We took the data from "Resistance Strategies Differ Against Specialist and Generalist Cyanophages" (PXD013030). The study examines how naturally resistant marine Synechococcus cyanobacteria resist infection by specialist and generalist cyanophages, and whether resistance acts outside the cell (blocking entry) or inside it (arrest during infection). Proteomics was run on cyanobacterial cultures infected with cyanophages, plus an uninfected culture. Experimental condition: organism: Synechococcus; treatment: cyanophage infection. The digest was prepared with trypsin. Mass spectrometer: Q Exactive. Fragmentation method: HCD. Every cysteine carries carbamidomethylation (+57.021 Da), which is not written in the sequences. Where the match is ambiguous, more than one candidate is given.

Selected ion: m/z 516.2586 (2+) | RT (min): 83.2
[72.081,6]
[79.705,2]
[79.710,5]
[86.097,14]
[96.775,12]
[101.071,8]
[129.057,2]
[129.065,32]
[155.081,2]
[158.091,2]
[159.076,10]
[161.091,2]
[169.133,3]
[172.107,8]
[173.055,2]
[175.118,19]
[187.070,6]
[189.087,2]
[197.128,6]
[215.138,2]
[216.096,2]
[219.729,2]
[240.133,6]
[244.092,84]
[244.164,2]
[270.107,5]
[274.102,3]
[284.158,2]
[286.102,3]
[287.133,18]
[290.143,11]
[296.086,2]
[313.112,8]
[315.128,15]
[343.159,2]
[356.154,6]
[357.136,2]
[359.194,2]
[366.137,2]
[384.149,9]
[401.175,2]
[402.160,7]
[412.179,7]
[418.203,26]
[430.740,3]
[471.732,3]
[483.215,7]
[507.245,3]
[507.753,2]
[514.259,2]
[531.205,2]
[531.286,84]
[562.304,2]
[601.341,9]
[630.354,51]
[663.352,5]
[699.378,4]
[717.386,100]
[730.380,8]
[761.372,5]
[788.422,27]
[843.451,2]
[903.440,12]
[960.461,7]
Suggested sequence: AGDASVLQDR (almost certain)
Matched intensity: 81%
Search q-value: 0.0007
Termini: one end was not made by the enzyme
Order taken from the database: none
Annotated peaks:
mz,ion
717.386,y6
531.286,y4
244.092,b3
630.354,y5
129.065,b2
788.422,y7
418.203,y3
175.118,y1
287.133,a4
315.128,b4
86.097,imm. L/I
903.440,y8
290.143,y2
159.076,int(AS)
384.149,b5-H2O
101.071,a2
402.160,b5
960.461,y9
483.215,b6-H2O
187.070,int(DA)
72.081,imm. V
699.378,y6-H2O
274.102,int(DAS)
471.732,y9-H2O^2+
359.194,y6^2+
401.175,y3-NH3
216.096,a3
514.259,y4-NH3
158.091,y1-NH3
173.055,int(GD)